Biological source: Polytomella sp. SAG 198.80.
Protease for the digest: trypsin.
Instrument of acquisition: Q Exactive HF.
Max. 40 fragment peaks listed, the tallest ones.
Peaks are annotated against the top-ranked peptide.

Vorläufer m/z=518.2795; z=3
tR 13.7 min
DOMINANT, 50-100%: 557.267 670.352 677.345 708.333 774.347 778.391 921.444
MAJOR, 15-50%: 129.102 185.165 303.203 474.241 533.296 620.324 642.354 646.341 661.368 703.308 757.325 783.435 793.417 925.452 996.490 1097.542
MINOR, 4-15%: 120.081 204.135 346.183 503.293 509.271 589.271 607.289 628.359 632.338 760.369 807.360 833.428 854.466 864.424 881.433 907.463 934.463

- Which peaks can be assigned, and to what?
  204.135 -> y2 +GK, 303.203 -> y3 +V, 533.296 -> y5 +TE, 620.324 -> y6 +S, 677.345 -> y7 +G, 778.391 -> y8 +T, 925.452 -> y9 +F, 996.490 -> y10 +A, 1097.542 -> y11 +T, 628.359 -> b6, 129.102 -> y1-18, 760.369 -> y8-18, 907.463 -> y9-18, 185.165 -> a2, 120.081 -> imm(F)

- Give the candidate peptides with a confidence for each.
  LVDKTAFTGSTEVGK
Match confidence: almost certain

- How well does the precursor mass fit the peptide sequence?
  m/z (calc) = 518.2788; error = +1.4 ppm.

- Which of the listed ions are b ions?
  b6.

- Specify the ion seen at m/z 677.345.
  At m/z 677.345: y7, corresponding to the last 7 residues (GSTEVGK), charge 1+.